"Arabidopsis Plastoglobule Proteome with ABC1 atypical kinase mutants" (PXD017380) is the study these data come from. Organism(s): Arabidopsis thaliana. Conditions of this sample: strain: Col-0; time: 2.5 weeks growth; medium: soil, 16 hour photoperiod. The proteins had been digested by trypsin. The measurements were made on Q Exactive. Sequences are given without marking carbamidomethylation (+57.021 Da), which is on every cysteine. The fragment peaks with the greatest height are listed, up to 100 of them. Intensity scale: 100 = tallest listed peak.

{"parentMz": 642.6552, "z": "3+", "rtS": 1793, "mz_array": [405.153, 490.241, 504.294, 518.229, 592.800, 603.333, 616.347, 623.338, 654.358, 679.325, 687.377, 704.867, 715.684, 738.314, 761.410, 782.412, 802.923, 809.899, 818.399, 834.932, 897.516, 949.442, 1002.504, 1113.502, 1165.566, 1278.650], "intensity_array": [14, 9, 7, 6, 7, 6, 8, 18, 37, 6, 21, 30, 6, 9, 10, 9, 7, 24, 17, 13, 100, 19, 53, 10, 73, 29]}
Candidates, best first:
* AGEM(+15.99)LYGYQPLATRDPK | 99%
Elemental formula: C85H132N22O27S
Theoretical neutral mass: 1924.9353 Da
Matched intensity: 49%
Neutral mass: 1924.944 Da
Order not fixed by the main ion series: A1-E3, Y8-Q9, P10-L11, T13-K17
Peak assignments:
y5	616.347
y6	687.377
y8	897.516
y11²⁺	623.338
y12²⁺	704.867
y13²⁺	761.410
y14²⁺	834.932
b5	518.229
b7	738.314
y9-H2O²⁺	504.294
y14-CH4SO²⁺	802.923
internal-PLATRD	654.358